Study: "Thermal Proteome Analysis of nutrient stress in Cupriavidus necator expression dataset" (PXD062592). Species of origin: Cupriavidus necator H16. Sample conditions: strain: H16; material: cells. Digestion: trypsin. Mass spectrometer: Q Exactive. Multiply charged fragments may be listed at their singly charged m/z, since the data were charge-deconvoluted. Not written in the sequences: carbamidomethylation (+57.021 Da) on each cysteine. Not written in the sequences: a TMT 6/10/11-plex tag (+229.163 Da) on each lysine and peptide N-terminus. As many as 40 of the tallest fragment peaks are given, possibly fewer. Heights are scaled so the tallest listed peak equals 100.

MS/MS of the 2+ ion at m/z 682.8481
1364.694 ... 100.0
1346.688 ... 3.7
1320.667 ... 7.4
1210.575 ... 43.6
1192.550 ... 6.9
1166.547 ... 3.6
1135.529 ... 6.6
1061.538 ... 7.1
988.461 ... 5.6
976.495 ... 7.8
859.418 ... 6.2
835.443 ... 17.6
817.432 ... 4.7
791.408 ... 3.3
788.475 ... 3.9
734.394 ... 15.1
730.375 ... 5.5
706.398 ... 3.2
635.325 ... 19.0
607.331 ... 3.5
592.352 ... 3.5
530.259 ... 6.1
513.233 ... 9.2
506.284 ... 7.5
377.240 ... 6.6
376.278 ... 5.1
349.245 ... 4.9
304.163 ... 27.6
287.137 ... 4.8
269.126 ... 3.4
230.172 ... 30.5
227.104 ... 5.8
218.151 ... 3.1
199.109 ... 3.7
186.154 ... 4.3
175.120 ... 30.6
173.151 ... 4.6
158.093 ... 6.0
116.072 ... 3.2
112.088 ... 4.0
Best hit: FEEVTPEER
Reliability: almost certain
Runners-up: none
Formula: C57[13C]4H94N13[15N]O21
Error: -0.4 ppm
Matched intensity: 75%
Bonds covered: 7 of 8
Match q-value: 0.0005
Ion assignments:
1364.694 ... 100.0 "precursor"
1346.688 ... 3.7 "?"
1320.667 ... 7.4 "?"
1210.575 ... 43.6 "?"
1192.550 ... 6.9 "?"
1166.547 ... 3.6 "?"
1135.529 ... 6.6 "?"
1061.538 ... 7.1 "b7"
988.461 ... 5.6 "y8"
976.495 ... 7.8 "?"
859.418 ... 6.2 "y7"
835.443 ... 17.6 "b5"
817.432 ... 4.7 "b5-H2O"
791.408 ... 3.3 "?"
788.475 ... 3.9 "?"
734.394 ... 15.1 "b4"
730.375 ... 5.5 "y6"
706.398 ... 3.2 "a4"
635.325 ... 19.0 "b3"
607.331 ... 3.5 "a3"
592.352 ... 3.5 "?"
530.259 ... 6.1 "y4"
513.233 ... 9.2 "y4-NH3"
506.284 ... 7.5 "b2"
377.240 ... 6.6 "b1"
376.278 ... 5.1 "?"
349.245 ... 4.9 "a1"
304.163 ... 27.6 "y2"
287.137 ... 4.8 "y2-NH3"
269.126 ... 3.4 "?"
230.172 ... 30.5 "whole tag"
227.104 ... 5.8 "internal PE"
218.151 ... 3.1 "?"
199.109 ... 3.7 "internal TP"
186.154 ... 4.3 "?"
175.120 ... 30.6 "y1"
173.151 ... 4.6 "?"
158.093 ... 6.0 "y1-NH3"
116.072 ... 3.2 "?"
112.088 ... 4.0 "immonium R-NH3"